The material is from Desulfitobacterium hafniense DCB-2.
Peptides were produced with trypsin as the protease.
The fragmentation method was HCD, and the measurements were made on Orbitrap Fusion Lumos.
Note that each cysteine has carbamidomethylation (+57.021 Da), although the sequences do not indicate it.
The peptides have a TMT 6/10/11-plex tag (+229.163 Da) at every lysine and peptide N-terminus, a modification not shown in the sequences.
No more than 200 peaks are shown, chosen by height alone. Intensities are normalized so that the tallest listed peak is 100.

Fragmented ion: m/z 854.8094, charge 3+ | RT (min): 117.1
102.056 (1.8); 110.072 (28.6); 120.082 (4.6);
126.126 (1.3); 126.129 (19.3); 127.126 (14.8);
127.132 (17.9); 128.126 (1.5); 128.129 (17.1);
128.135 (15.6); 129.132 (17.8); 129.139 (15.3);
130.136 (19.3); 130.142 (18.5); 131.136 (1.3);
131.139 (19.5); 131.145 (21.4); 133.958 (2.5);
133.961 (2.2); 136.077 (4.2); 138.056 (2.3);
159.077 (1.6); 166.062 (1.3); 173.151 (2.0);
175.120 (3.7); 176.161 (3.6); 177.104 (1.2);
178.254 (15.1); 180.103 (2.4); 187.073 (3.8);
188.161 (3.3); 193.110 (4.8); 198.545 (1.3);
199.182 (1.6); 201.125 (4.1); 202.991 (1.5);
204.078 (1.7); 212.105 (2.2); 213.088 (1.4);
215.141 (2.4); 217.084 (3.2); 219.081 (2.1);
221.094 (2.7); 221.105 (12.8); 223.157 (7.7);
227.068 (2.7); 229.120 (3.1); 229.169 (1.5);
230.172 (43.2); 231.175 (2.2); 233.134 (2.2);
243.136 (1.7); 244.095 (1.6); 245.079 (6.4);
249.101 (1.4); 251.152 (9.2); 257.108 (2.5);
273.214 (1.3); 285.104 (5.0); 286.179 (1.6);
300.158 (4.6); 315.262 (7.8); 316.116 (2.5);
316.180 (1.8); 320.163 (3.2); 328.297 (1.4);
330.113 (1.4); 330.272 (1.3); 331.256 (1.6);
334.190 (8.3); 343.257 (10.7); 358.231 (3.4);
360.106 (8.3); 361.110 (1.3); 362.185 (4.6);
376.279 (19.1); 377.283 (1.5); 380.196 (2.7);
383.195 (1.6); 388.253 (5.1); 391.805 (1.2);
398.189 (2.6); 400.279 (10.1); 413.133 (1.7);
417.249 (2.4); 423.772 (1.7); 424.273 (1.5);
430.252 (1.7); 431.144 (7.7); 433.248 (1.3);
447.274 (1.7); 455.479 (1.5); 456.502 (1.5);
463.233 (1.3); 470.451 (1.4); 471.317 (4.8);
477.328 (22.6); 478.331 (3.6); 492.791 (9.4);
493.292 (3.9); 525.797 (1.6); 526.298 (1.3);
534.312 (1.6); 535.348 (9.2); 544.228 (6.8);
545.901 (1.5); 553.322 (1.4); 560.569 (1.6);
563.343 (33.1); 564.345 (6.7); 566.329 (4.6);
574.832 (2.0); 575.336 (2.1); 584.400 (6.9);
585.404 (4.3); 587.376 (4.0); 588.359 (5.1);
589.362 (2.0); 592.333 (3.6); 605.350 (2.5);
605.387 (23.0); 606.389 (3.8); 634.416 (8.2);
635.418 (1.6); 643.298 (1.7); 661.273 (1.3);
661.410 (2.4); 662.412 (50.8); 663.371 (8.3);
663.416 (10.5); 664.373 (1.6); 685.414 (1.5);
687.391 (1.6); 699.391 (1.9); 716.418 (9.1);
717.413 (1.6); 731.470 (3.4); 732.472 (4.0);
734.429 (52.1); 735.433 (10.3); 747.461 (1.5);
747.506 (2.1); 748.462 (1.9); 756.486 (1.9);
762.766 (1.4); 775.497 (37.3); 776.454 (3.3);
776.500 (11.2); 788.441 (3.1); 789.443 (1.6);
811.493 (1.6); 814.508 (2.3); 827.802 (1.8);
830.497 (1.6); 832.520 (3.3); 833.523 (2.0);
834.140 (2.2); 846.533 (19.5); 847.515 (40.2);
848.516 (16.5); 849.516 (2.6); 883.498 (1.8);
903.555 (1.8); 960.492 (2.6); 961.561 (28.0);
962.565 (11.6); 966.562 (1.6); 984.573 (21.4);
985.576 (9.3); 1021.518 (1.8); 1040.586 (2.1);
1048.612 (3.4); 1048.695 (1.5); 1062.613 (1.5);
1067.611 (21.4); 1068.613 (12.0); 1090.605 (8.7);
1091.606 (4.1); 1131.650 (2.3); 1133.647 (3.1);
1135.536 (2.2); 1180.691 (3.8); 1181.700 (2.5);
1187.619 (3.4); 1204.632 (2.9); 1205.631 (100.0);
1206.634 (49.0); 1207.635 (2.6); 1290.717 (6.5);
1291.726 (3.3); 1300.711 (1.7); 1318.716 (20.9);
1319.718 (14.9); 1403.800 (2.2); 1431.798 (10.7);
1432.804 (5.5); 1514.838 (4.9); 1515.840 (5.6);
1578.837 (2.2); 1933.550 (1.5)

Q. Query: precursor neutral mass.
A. Computed: 2561.406 Da. Method: (m/z − 1.00728) × 3.

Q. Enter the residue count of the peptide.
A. 18 residues in total.

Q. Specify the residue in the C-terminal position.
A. Lysine [K].

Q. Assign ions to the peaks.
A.
376.279	y(1)
477.328	y(2)
605.387	y(3)
734.429	y(4)
847.515	y(5)
984.573	y(6)
492.791	y(6)^2
343.257	b(1)
400.279	b(2)
563.343	b(3)
662.412	b(4)
775.497	b(5)
846.533	b(6)
961.561	b(7)
1090.605	b(8)
1205.631	b(9)
1318.716	b(10)
1431.798	b(11)
1578.837	b(12)
587.376	y(3)-H2O
588.359	y(3)-NH3
716.418	y(4)-H2O
966.562	y(6)-H2O
1067.611	y(7)-CH4SO
1180.691	y(8)-CH4SO
1187.619	b(9)-H2O
1300.711	b(10)-H2O
1514.838	b(12)-CH4SO
315.262	a(1)
535.348	a(3)
634.416	a(4)
747.506	a(5)
1062.613	a(8)
1290.717	a(10)
1403.800	a(11)
159.077	AD-CO internal
187.073	AD internal
201.125	DI-CO internal
215.141	LE-CO internal
217.084	DE-CO internal
221.094	GY internal
223.157	HL-CO internal
227.068	DE-H2O internal
229.120	DI internal
243.136	LE internal
245.079	DE internal
251.152	HL internal
257.108	M[Oxidation]H-CO internal
285.104	M[Oxidation]H internal
300.158	LAD internal
316.116	ADE internal
320.163	GYV internal
360.106	DED internal
362.185	HLE-H2O internal
380.196	HLE internal
398.189	IM[Oxidation]H internal
431.144	ADED internal
433.248	GYVL internal
102.056	imm E
110.072	imm H
136.077	imm Y
230.172	cleaved tag
126.126	tag reporter
126.129	tag reporter
127.126	tag reporter
127.132	tag reporter
128.126	tag reporter
128.129	tag reporter
128.135	tag reporter
129.132	tag reporter
129.139	tag reporter
130.136	tag reporter
130.142	tag reporter
131.136	tag reporter
131.139	tag reporter
131.145	tag reporter
231.175	cleaved tag 13C
361.110	DED internal 13C
377.283	y(1) 13C
478.331	y(2) 13C
493.292	y(6)^2 13C
564.345	b(3) 13C
589.362	y(3)-NH3 13C
606.389	y(3) 13C
635.418	a(4) 13C
663.416	b(4) 13C
735.433	y(4) 13C
776.500	b(5) 13C
848.516	y(5) 13C
849.516	y(5) 13C2
962.565	b(7) 13C
985.576	y(6) 13C
1068.613	y(7)-CH4SO 13C
1091.606	b(8) 13C
1181.700	y(8)-CH4SO 13C
1206.634	b(9) 13C
1207.635	b(9) 13C2
1291.726	a(10) 13C
1319.718	b(10) 13C
1432.804	b(11) 13C
1515.840	b(12)-CH4SO 13C

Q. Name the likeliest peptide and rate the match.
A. {"IGYVLADEDIIM[Oxidation]HLEQTK": 0.99}
Looks chimeric with: QLIFTAQTVEAM[Oxidation]I (2+, m/z 855.48): b(2) 471.317, b(3) 584.400, b(4) 731.470, b(5) 832.520, b(6) 903.555